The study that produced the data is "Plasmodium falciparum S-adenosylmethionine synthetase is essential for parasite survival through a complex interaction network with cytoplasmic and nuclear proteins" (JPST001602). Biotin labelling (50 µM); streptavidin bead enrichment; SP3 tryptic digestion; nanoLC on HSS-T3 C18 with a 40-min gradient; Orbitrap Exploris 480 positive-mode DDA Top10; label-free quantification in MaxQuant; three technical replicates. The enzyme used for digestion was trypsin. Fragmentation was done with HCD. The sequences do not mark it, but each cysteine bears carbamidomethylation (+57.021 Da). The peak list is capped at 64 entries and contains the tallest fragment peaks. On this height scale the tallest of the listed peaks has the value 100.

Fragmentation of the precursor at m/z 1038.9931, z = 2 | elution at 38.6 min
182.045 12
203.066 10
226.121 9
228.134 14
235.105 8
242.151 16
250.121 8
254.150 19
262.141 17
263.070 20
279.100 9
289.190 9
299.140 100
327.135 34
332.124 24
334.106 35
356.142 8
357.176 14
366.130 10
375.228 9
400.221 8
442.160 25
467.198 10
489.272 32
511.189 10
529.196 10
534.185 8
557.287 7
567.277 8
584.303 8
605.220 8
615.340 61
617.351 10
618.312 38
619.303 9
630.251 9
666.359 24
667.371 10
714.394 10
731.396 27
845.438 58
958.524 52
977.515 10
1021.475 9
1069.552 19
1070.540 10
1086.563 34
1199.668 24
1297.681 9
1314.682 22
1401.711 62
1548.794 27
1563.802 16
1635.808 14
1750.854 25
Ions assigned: 262.141 (y2) | 375.228 (y3) | 489.272 (y4) | 618.312 (y5) | 731.396 (y6) | 845.438 (y7) | 958.524 (y8) | 1199.668 (y10) | 1314.682 (y11) | 1548.794 (y13) | 1750.854 (y15) | 327.135 (b2) | 442.160 (b3) | 529.196 (b4) | 1069.552 (y9-NH3) | 511.189 (b4-H2O) | 299.140 (a2) | 203.066 (int(DS)) | 228.134 (int(IN)) | 242.151 (int(LQ)) | 279.100 (int(YD)) | 357.176 (int(DLQ)) | 366.130 (int(YDS))
Interpretation: YYDSFSDLQINIENLDK
Estimated confidence: 99%
Modifications: none | Monoisotopic mass: 2075.9688 Da | Precursor error: +1.4 ppm | Matched intensity: 54% | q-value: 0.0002 | Neutral mass: 2075.972 Da